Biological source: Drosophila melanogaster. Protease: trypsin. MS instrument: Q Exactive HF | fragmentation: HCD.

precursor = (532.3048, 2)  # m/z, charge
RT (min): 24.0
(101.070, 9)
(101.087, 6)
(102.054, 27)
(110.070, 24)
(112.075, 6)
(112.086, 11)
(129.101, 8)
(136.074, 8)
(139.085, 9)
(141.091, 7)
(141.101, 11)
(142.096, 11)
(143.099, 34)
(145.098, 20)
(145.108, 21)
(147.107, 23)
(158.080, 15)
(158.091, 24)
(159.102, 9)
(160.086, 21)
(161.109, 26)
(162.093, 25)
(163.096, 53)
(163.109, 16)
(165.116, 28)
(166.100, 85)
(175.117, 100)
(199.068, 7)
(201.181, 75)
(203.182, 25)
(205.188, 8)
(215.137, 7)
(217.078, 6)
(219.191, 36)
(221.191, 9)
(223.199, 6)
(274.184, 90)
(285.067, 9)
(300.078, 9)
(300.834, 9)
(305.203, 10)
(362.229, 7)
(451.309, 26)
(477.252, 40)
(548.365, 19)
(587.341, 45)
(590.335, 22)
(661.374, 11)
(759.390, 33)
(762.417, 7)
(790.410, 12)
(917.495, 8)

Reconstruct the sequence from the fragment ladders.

Precursor (2+) at m/z 532.3048: neutral mass 1062.595 Da.

Starting from water plus a proton (19.018), the y series reads from the C-terminus:
y1 175.117: +156.099 = R
y2 274.184: +99.067 = V
y? 587.341: +313.157 = a gap of unknown composition
From the final y ion to the whole peptide (MH+): 476.26 = a mass that would fit D + G, after taking off the terminal +304.21

The b ions, taken from the N-terminus, build up from a proton (1.007):
b1 362.229: +361.222 = G with the terminal +304.21
b2 477.252: +115.023 = D
b3 590.335: +113.083 = L/I
b4 661.374: +71.039 = A
b5 790.410: +129.036 = E
Interval from the last b ion to the full peptide (MH+ less H2O): 255.18 = a mass that would fit R + V

The spectrum is assigned to (+304.21)-GDLAEVR, calculated mass 1062.598 Da. The steps do not tell L from I, so the letters chosen there are not shown by the ladders.

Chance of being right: 99%
Assigned peaks: 102.054 [imm E], 112.086 [imm R-17], 158.091 [y1-17], 175.117 [y1], 274.184 [y2], 362.229 [b1], 477.252 [b2], 587.341 [y5], 590.335 [b3], 661.374 [b4], 762.417 [a5], 790.410 [b5]